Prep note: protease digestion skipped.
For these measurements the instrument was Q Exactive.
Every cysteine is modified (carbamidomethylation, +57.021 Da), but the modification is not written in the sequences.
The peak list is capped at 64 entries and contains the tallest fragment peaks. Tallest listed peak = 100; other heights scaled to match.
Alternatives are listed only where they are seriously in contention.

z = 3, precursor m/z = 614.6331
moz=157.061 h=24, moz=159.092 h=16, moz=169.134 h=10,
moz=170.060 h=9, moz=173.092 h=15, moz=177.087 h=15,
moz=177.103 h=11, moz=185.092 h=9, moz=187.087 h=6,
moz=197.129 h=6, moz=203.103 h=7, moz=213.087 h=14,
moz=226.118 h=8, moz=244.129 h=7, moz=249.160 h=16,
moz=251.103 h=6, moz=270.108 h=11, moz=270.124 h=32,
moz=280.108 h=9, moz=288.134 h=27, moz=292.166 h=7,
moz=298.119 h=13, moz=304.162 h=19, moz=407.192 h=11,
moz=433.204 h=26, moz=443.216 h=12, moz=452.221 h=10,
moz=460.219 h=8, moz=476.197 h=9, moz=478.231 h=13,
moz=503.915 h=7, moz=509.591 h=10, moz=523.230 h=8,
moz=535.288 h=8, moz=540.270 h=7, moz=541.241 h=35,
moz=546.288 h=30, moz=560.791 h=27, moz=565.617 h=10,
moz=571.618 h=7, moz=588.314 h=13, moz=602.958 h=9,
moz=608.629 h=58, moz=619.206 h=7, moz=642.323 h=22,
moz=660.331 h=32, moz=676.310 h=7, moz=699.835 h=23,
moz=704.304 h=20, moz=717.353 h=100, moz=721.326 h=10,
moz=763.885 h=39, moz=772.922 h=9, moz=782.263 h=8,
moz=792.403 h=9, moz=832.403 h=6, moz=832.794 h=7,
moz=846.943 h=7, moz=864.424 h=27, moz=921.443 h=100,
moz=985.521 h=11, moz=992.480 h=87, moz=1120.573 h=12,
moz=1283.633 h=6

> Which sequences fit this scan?
EWKDYKAGFGNLERE
Confidence: very strong
Other contenders: none found

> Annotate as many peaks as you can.
159.092	imm(W)
244.129	int KD
288.134	a2
292.166	int YK
298.119	b2-H2O
304.162	y2
407.192	int KDY
433.204	y3
452.221	b7-H2O²⁺
478.231	int DYKA
509.591	y13³⁺
535.288	int KDYK
541.241	b4-H2O
546.288	y4
560.791	y10²⁺
571.618	y14³⁺
608.629	precursor-H2O³⁺
642.323	y11²⁺
660.331	y5
699.835	y12²⁺
704.304	b5-H2O
717.353	y6
763.885	y13²⁺
832.403	b6-H2O
864.424	y7
921.443	b7
992.480	y9
1120.573	y10
1283.633	y11